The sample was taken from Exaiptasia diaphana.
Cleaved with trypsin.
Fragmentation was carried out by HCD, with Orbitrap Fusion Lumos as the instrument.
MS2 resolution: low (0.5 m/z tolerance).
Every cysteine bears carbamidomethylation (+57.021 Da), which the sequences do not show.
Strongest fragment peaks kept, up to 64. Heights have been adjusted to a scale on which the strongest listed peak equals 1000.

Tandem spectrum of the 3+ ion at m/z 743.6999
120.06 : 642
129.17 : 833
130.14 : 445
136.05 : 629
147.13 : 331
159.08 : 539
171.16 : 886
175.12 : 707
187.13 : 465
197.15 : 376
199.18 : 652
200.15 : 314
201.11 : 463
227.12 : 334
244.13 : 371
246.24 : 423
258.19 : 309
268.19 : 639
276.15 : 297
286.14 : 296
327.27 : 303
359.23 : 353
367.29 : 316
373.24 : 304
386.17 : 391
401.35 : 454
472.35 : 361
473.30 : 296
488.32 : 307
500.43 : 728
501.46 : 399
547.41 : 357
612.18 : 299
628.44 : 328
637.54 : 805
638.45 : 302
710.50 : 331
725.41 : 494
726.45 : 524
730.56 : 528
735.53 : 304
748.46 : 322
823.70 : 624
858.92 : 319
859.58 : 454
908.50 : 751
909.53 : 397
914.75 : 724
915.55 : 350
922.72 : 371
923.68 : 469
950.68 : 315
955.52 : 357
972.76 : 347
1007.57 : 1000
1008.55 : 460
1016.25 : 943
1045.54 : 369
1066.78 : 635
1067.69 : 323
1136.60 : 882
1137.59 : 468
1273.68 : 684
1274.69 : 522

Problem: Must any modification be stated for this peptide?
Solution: None to report.

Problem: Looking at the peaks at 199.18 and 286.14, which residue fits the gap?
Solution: Gap of 86.96 observed, consistent with residue mass 87.03 for serine (S).

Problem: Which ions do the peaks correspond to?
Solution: 175.12 y1, 246.24 y2, 359.23 y3, 748.46 y6, 908.50 y7, 1007.57 y8, 1136.60 y9, 1273.68 y10, 637.54 y10^2, 730.56 y12^2, 823.70 y13^2, 858.92 y14^2, 972.76 y16^2, 1016.25 y17^2, 1066.78 y18^2, 199.18 b2, 286.14 b3, 547.41 b10^2, 612.18 b11^2, 488.32 y4-H2O, 268.19 b3-H2O, 367.29 b4-H2O, 171.16 a2, 258.19 a3, 120.06 immonium F, 159.08 immonium W, 909.53 y7 M+1, 1008.55 y8 M+1, 1137.59 y9 M+1, 1274.69 y10 M+1

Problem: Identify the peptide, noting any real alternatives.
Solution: PTSVQAWSVHEVCQNFLAR
Certainty: confident, 99%